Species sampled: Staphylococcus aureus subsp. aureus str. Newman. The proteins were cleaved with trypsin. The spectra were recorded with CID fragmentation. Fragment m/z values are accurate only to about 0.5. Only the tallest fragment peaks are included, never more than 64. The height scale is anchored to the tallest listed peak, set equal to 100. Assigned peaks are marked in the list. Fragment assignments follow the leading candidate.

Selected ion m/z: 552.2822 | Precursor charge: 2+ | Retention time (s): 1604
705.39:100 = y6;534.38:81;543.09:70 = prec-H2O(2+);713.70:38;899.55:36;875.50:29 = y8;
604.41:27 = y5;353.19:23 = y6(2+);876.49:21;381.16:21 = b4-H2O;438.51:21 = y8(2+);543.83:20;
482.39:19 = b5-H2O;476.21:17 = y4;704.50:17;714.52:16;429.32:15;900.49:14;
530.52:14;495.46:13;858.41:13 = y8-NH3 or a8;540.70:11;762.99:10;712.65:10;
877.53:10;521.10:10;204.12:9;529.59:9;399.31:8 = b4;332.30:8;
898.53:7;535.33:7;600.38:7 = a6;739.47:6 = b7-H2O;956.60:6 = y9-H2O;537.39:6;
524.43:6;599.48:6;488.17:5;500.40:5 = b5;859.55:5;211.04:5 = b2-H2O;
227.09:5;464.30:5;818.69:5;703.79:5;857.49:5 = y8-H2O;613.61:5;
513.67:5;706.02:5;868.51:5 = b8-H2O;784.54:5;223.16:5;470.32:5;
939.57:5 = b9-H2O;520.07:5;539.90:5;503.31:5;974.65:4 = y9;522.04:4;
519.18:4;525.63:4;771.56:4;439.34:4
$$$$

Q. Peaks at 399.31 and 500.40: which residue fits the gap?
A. gap=101.09; residue=threonine (T); residue mass=101.05

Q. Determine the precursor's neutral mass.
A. 1102.550 Da [(m/z − 1.00728) × 2].

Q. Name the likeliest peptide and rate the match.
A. EVGLTQEEAK
Certainty: 99%
Lower-ranked matches: none in contention

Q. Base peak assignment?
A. Ion y6 is the peak at m/z 705.39: the last 6 residues (TQEEAK), charge 1+.